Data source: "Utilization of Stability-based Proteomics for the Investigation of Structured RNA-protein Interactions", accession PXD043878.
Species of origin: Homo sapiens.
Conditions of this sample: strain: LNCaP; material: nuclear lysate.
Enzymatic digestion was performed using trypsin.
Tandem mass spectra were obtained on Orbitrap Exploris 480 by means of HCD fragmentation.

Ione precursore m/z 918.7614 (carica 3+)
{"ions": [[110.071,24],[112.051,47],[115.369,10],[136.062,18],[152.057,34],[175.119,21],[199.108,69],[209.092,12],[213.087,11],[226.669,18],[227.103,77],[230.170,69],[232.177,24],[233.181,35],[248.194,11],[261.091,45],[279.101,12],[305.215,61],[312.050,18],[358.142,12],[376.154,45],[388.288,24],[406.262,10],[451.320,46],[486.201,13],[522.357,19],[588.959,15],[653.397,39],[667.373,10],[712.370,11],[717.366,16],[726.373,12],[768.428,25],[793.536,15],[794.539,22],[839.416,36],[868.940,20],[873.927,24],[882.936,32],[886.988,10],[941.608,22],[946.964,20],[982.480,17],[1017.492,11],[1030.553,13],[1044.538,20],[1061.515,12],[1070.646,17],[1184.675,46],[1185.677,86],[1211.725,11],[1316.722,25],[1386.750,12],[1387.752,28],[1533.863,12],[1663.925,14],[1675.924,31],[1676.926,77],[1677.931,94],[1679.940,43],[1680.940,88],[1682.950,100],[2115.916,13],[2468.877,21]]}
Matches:
- (tmtpro)-TNFHQRFESPESQASAEQPEM (0.99)
PTMs: a TMTpro tag on the N-terminus | Calculated mass: 2753.2676 Da | Precursor mass error: -1.9 ppm | Backbone bonds with an ion: 10 of 20 | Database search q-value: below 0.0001 | From protein: Vacuolar protein sorting-associated protein 26A (VPS26A, O75436) | Protein's organism: Homo sapiens | Measured neutral mass: 2753.262 Da
Peak assignments:
305.215 tag ion
261.091 y2-H2O
376.154 y3
839.416 b11++
882.936 b12++
873.927 b12-H2O++
110.071 H immonium
946.964 b13++
982.480 b14++
717.366 b9-H2O++
486.201 y4-H2O
726.373 b9++
358.142 y3-H2O
279.101 y2
1061.515 b16++
1017.492 b15-NH3++
667.373 b3
406.262 b1